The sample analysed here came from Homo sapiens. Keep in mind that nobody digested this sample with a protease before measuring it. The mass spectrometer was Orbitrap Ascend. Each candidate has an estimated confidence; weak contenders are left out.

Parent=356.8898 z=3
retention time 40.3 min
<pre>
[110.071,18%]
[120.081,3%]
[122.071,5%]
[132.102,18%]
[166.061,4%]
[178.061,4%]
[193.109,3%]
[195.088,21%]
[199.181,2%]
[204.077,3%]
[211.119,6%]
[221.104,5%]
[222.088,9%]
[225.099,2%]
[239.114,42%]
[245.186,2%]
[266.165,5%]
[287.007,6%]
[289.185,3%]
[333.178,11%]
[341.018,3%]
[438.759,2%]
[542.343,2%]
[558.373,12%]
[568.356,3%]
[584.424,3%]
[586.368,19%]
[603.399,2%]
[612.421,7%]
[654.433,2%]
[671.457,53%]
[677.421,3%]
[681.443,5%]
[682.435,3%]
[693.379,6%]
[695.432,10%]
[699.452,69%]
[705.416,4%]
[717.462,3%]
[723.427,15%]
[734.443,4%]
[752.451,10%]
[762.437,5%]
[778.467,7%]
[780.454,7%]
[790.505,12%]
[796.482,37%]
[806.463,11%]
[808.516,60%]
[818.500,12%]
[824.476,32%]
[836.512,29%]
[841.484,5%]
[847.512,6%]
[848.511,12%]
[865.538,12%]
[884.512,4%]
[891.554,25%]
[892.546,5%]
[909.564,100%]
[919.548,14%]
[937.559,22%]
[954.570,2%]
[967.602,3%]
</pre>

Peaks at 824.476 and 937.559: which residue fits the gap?
The separation is 113.083, consistent with leucine or isoleucine (L/I) at residue mass 113.084.

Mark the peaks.
* 110.071 = imm. H
* 132.102 = y1
* 211.119 = a2
* 221.104 = b2-H2O
* 239.114 = b2
* 245.186 = y2
* 693.379 = b6-H2O
* 796.482 = a7
* 806.463 = b7-H2O
* 824.476 = b7
* 909.564 = a8
* 919.548 = b8-H2O
* 937.559 = b8
* 967.602 = y8

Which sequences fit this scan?
- THSKRTLLI 99%